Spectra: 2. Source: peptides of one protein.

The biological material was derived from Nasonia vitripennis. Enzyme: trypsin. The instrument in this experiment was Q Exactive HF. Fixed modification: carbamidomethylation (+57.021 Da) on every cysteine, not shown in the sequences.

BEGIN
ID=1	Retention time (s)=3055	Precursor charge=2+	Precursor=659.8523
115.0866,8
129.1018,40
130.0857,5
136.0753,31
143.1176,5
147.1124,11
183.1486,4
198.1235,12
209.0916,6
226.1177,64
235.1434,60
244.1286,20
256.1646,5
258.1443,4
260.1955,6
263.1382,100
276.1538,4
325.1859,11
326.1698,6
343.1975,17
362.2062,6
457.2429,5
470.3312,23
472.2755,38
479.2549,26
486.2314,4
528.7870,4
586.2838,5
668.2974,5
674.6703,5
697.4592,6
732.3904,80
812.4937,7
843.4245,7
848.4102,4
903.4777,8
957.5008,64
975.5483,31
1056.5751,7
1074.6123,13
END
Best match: VYVPQPYPVEK
Certainty: probable
Not ruled out: -
Marked peaks:
  129.1018 y_1-H2O
  130.0857 y_1-NH3
  136.0753 Imm-Y
  147.1124 y_1
  198.1235 PQ-CO internal
  226.1177 PQ internal
  235.1434 a_2
  258.1443 y_2-H2O
  263.1382 b_2
  276.1538 y_2
  325.1859 VPQ internal
  326.1698 PVE internal
  362.2062 b_3
  457.2429 PYPV internal
  472.2755 y_4
  479.2549 y_8²⁺
  486.2314 PQPY internal
  528.7870 y_9²⁺
  586.2838 PYPVE internal
  732.3904 y_6
  843.4245 y_7-NH3
  957.5008 y_8
  1056.5751 y_9

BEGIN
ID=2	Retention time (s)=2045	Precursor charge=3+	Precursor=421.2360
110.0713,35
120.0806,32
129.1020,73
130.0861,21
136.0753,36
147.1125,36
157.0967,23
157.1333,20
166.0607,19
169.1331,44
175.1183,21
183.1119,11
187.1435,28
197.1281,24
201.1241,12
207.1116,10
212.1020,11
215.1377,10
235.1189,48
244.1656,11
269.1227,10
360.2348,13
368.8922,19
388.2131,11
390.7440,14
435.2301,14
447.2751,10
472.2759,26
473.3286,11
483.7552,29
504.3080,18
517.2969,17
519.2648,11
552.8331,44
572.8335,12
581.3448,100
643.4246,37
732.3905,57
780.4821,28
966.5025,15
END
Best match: VPVPHPYPVEK
Certainty: secure
Not ruled out: -
Marked peaks:
  110.0713 Imm-H
  129.1020 y_1-H2O
  130.0861 y_1-NH3
  136.0753 Imm-Y
  147.1125 y_1
  169.1331 a_2
  197.1281 b_2
  388.2131 y_10³⁺
  435.2301 y_7²⁺
  472.2759 y_4
  483.7552 y_8²⁺
  732.3905 y_6
  966.5025 y_8

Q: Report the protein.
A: Uncharacterized protein (100120344, A0A7M6UMG7).

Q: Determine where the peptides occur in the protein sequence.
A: VYVPQPYPVEK (173-183), VPVPHPYPVEK (285-295).

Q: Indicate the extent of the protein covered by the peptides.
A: The peptides cover 22 of the 370 residues, i.e. 6%.